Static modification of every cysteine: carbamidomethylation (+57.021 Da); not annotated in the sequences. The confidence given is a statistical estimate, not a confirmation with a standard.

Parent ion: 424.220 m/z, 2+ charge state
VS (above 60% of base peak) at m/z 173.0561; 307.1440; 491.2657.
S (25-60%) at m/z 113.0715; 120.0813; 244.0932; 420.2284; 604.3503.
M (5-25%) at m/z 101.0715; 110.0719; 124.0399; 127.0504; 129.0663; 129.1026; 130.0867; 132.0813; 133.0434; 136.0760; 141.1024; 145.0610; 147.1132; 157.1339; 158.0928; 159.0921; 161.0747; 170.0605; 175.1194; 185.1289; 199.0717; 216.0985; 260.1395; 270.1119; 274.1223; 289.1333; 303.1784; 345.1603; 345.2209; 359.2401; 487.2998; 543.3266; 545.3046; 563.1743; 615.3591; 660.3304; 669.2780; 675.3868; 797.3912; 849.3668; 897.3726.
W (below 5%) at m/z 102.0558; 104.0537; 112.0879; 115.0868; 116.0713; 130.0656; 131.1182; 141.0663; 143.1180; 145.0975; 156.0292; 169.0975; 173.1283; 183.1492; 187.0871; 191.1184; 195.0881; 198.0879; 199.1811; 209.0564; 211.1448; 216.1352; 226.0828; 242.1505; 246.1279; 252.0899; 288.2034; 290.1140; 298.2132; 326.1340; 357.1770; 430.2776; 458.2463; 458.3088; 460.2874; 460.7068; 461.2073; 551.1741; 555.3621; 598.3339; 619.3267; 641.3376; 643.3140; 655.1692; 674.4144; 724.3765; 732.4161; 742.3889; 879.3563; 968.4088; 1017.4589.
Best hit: DGALALCK
Estimated probability: 99%
PTMs: only the fixed ones
Formula: C35H62N10O12S
Explained intensity: 57%
Cleavages seen: 7 of 7
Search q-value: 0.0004
Precursor neutral mass: 846.425 Da
Stretches of unproven order: none
Assigned peaks:
101.0715 → internal GA-CO
129.0663 → internal GA
129.1026 → y1-H2O
130.0867 → y1-NH3
133.0434 → immonium C(cam)
145.0610 → a2
147.1132 → y1
157.1339 → internal AL-CO
173.0561 → b2
185.1289 → internal AL
216.0985 → a3
226.0828 → b3-H2O
242.1505 → internal GAL
244.0932 → b3
246.1279 → internal LC-CO
274.1223 → internal LC
289.1333 → y2-H2O
290.1140 → y2-NH3
298.2132 → internal LAL
307.1440 → y2
345.1603 → internal ALC
357.1770 → b4
420.2284 → y3
458.2463 → internal LALC
491.2657 → y4
604.3503 → y5
675.3868 → y6
732.4161 → y7

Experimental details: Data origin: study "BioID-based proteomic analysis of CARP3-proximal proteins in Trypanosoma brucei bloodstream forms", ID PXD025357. The sample under study is from Trypanosoma brucei. BioID streptavidin enrichment; short SDS-PAGE single band, reduction, alkylation, in-gel trypsin digest; nanoLC C18 108 min gradient on Q Exactive, positive mode, top-12 data-dependent HCD. Sample conditions: material: cells; time: bloodstream form. Digestion was done with trypsin. Spectrometer: Q Exactive. Peaks come from MaxQuant's processed lists, in which most multiply charged fragments are given as 1+.